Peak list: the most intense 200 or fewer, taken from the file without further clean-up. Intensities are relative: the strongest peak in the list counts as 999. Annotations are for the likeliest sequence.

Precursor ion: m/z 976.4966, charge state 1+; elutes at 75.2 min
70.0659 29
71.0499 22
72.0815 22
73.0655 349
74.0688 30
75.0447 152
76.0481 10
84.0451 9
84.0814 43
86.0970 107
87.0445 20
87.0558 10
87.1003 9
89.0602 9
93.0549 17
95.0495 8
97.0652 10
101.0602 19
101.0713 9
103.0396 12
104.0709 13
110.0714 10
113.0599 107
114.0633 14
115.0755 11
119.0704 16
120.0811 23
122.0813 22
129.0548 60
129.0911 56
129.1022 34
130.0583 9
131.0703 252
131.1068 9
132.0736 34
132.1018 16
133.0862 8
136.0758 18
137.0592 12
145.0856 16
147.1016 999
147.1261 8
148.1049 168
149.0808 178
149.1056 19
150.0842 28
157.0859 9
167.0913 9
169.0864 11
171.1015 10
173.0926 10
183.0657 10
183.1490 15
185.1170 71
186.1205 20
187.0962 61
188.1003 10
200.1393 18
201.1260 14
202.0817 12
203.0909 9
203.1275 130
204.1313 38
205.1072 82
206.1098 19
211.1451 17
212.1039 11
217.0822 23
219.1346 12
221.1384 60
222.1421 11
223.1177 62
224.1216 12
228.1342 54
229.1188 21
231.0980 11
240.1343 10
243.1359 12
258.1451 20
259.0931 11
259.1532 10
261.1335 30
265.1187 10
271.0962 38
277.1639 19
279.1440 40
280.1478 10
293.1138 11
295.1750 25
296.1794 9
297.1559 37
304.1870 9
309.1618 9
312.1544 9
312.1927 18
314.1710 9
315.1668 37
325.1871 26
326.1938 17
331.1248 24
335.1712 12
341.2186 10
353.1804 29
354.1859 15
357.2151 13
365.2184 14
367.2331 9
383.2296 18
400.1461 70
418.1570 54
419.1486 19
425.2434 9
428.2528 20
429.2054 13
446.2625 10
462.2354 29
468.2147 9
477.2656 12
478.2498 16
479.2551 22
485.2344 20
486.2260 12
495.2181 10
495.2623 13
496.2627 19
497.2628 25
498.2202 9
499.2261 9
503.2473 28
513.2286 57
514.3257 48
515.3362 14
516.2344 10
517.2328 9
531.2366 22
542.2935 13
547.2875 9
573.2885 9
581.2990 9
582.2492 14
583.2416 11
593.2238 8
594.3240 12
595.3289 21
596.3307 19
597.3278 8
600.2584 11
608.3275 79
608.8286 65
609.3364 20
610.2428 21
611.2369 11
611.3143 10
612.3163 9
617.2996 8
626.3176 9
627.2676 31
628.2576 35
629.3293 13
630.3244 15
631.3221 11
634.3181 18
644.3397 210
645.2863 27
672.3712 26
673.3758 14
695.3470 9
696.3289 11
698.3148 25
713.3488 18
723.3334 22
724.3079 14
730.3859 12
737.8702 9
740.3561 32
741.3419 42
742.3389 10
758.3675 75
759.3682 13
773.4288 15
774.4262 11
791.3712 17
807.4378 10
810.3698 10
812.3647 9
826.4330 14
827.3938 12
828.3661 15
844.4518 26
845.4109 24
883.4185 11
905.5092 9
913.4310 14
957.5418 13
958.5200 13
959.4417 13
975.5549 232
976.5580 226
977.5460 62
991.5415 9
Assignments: 84.0451 imm E-H2O | 86.0970 imm L/I | 87.0558 imm N | 87.1003 imm L/I iso1 | 132.1018 y1 | 217.0822 b2 | 219.1346 y2 | 331.1248 b3 | 400.1461 b4-H2O | 418.1570 b4 | 428.2528 y4-H2O | 446.2625 y4 | 503.2473 a5 | 513.2286 b5-H2O | 531.2366 b5 | 627.2676 b6-H2O | 628.2576 b6-NH3 | 645.2863 b6 | 740.3561 b7-H2O | 741.3419 b7-NH3 | 742.3389 b7-NH3 iso1 | 758.3675 b7 | 759.3682 b7 iso1 | 827.3938 b8-H2O | 828.3661 b8-NH3
Interpretation: SENSINLSI
P(correct): 90%
Modified residues: none
Backbone bonds with an ion: 7 of 8
Order not shown by the fragments: S1-E2

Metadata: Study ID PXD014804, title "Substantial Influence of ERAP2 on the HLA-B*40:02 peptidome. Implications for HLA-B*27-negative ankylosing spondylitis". The sample was obtained from Homo sapiens. Sample details: strain: HMy2.C1R transfected with HLA-B*40:02; material: B lymphoblastoid cells; extract: HLA class I-bound peptides (W6/32 immunoaffinity, acid elution). Which protease was used? None; the peptides were measured undigested. Peptides were fragmented with HCD and the spectra were recorded on Q Exactive.